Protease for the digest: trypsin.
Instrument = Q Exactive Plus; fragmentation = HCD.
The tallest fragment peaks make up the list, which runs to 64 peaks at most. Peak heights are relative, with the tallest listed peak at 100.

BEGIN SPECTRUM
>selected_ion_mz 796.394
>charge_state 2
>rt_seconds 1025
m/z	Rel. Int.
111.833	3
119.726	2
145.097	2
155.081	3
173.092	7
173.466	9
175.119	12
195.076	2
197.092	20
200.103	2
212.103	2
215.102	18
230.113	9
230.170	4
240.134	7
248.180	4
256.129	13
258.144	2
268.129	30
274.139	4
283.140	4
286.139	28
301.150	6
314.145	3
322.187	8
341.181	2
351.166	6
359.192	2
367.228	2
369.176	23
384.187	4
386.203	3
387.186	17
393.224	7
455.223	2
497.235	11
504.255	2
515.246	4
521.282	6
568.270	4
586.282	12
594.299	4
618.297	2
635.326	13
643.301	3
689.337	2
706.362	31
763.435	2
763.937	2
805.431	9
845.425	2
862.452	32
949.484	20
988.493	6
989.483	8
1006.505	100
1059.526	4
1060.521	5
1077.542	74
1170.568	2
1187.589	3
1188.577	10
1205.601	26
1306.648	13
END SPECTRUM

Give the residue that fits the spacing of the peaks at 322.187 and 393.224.
The step is 71.037; alanine (A) has residue mass 71.037 and matches it.

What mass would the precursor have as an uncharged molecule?
It is 1590.773 Da, since (m/z − 1.00728) × 2 gives that value.

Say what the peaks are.
145.10 -> int TA-CO; 155.08 -> int TA-H2O; 173.09 -> int TA; 175.12 -> y1; 197.09 -> b2-H2O; 200.10 -> int QA; 212.10 -> int TQ-H2O; 215.10 -> b2; 230.11 -> int TQ; 256.13 -> int TAT-H2O; 258.14 -> a3; 268.13 -> b3-H2O; 274.14 -> int TAT; 283.14 -> int ATQ-H2O; 286.14 -> b3; 301.15 -> int ATQ; 314.15 -> int ANQ; 322.19 -> y2; 359.19 -> a4; 369.18 -> b4-H2O; 387.19 -> b4; 393.22 -> y3; 497.24 -> b5-H2O; 504.26 -> y4-NH3; 515.25 -> b5; 521.28 -> y4; 568.27 -> b6-H2O; 586.28 -> b6; 594.30 -> y12-H2O++; 618.30 -> y5-NH3; 635.33 -> y5; 643.30 -> b7; 706.36 -> y6; 805.43 -> y7; 845.43 -> y8-NH3; 862.45 -> y8; 949.48 -> y9; 988.49 -> y10-H2O; 989.48 -> y10-NH3; 1006.51 -> y10; 1059.53 -> y11-H2O; 1060.52 -> y11-NH3; 1077.54 -> y11; 1187.59 -> y12-H2O; 1188.58 -> y12-NH3; 1205.60 -> y12; 1306.65 -> y13

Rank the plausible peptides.
(+42.01)-ATATQAGSGVANQAFR, probability 0.99